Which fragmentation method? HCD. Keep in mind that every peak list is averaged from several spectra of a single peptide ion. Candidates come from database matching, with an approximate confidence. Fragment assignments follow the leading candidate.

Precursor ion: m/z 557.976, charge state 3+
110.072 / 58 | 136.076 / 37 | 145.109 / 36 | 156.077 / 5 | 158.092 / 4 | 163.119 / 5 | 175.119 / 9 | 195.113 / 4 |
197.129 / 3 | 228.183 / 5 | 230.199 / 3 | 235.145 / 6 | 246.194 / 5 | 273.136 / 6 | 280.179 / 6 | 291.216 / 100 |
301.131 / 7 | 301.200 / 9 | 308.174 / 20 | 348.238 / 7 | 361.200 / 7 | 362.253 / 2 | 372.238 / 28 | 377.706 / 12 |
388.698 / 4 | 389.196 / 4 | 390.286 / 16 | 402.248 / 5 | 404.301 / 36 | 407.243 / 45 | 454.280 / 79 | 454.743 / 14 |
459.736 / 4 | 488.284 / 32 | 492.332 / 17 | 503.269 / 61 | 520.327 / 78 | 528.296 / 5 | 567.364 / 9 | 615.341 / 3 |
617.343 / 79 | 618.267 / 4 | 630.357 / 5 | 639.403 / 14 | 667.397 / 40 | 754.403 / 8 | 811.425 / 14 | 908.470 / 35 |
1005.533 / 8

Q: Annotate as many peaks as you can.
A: 291.216 [y1] | 454.280 [y2] | 617.343 [y3] | 754.403 [y4] | 377.706 [y4(2+)] | 811.425 [y5] | 908.470 [y6] | 454.743 [y6(2+)] | 1005.533 [y7] | 503.269 [y7(2+)] | 308.174 [b1] | 407.243 [b2] | 520.327 [b3] | 667.397 [b4] | 528.296 [b8(2+)] | 280.179 [a1] | 492.332 [a3] | 639.403 [a4] | 195.113 [int(PP)] | 273.136 [int(HY-CO)] | 301.131 [int(HY)] | 389.196 [int(PPGH)] | 618.267 [int(PGHYY)] | 110.072 [Imm-H] | 136.076 [Imm-Y] | 145.109 [whole tag]

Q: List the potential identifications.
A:
- [+144.1021]-YVIFPPGHYYK[+144.1021] [very strong, 99%]

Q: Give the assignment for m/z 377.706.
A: For m/z 377.706, the assignment is y4(2+): the last 4 residues (HYYK), charge 2+.

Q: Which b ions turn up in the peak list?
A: b1, b2, b3, b4 and b8.